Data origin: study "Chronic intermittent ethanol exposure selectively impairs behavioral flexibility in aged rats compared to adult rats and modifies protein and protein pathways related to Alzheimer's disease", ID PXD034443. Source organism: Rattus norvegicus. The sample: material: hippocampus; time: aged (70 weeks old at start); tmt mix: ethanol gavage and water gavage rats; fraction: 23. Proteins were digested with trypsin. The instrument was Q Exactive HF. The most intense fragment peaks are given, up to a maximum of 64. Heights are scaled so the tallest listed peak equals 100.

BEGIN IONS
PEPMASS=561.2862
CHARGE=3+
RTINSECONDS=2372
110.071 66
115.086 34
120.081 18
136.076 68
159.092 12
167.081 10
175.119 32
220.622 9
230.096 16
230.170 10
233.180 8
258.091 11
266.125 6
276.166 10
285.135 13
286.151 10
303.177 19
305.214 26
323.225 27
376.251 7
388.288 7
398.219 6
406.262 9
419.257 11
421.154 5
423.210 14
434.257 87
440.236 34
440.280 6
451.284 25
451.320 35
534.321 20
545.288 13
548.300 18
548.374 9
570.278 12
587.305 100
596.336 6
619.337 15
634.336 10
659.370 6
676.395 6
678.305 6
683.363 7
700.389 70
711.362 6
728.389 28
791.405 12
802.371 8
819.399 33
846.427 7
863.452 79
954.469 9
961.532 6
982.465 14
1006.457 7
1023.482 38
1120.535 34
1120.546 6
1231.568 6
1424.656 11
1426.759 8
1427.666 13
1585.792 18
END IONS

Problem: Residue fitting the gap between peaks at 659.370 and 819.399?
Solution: Observed 160.029, residue mass 160.031, matched to cysteine (C) with carbamidomethylation.

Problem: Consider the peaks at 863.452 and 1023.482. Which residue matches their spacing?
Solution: The two peaks differ by 160.030; this matches cysteine (C) with carbamidomethylation, residue mass 160.031.

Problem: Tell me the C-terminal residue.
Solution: The residue is arginine (R).

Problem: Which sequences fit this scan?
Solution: [TMTpro]-EQPC[Carbamidomethyl]YIFHQR - very high

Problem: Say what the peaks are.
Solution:
- imm(H), 110.07
- imm(F), 120.08
- imm(Y), 136.08
- y1, 175.12
- y3^2, 220.62
- int PC[Carbamidomethyl]-28, 230.10
- int PC[Carbamidomethyl], 258.09
- int HQ, 266.13
- int FH, 285.14
- y2-17, 286.15
- y2, 303.18
- whole tag, 305.21
- int IFH, 398.22
- a1, 406.26
- int PC[Carbamidomethyl]Y, 421.15
- y3-17, 423.21
- b1, 434.26
- y3, 440.24
- a2, 534.32
- b2-17, 545.29
- y4-17, 570.28
- y4, 587.31
- b3, 659.37
- y5-17, 683.36
- y5, 700.39
- a4, 791.41
- b4-17, 802.37
- b4, 819.40
- y6-17, 846.43
- y6, 863.45
- a5, 954.47
- b5, 982.47
- y7-17, 1006.46
- y7, 1023.48
- y8, 1120.54
- y9-17, 1231.57

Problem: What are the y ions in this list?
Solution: y1, y2, y3, y4, y5, y6, y7 and y8.

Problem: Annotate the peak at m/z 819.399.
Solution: m/z 819.399 is labelled b4, which refers to the first 4 residues (EQPC), charge 1+.

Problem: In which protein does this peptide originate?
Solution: Large ribosomal subunit protein mL37 (Mrpl37, Q6AXT0), residues 101 to 110.

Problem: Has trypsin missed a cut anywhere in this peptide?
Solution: Missed sites: 0.